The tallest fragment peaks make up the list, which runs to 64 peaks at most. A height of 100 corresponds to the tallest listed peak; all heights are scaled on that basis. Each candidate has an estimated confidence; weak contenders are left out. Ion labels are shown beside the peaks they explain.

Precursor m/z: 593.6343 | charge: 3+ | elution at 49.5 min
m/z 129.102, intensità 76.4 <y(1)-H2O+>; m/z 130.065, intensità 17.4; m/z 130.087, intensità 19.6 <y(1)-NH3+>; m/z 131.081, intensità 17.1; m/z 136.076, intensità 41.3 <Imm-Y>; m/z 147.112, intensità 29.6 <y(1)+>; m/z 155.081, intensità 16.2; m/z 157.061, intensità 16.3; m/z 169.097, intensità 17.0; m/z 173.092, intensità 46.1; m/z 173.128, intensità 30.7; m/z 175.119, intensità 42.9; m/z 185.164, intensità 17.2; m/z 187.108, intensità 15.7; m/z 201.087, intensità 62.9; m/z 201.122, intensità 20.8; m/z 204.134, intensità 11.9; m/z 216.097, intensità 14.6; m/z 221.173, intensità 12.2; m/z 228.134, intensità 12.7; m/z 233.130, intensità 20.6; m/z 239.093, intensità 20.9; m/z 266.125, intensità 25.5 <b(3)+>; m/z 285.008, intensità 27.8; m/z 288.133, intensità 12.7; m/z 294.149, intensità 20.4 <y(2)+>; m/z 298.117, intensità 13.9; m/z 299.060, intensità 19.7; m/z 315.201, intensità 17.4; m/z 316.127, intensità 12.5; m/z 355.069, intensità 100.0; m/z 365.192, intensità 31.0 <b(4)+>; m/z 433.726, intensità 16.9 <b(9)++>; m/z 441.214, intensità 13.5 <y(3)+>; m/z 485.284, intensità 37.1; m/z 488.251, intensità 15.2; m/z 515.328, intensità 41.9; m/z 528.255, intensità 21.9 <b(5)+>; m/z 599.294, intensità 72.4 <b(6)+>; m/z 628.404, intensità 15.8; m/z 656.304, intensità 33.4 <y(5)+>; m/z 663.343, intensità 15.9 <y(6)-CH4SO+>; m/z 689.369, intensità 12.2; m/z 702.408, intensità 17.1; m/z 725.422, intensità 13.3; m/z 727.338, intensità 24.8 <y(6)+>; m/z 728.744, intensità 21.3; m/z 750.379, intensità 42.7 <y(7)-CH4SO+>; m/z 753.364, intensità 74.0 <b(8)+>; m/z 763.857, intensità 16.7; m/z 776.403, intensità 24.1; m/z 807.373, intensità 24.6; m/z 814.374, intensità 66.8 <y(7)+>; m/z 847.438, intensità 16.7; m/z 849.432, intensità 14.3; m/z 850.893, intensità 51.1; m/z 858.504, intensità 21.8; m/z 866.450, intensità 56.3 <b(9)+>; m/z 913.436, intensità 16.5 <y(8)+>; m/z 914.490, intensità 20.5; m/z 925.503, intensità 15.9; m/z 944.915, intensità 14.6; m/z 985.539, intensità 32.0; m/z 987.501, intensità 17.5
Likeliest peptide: GAHVYAPGIVSASQFM(+15.99)K
Conf.: secure, 99%
Modifications: oxidation on M16 | Theoretical neutral mass: 1777.8821 Da | Bonds covered: 12 of 16 | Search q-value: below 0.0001 | Taxon: Homo sapiens

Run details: Sample from Homo sapiens. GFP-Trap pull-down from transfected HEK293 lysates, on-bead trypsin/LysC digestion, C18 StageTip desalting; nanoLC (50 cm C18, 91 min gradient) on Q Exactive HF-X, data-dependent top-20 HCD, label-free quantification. Digestion was done with trypsin. For these measurements the instrument was Q Exactive HF-X and fragmentation was done by HCD.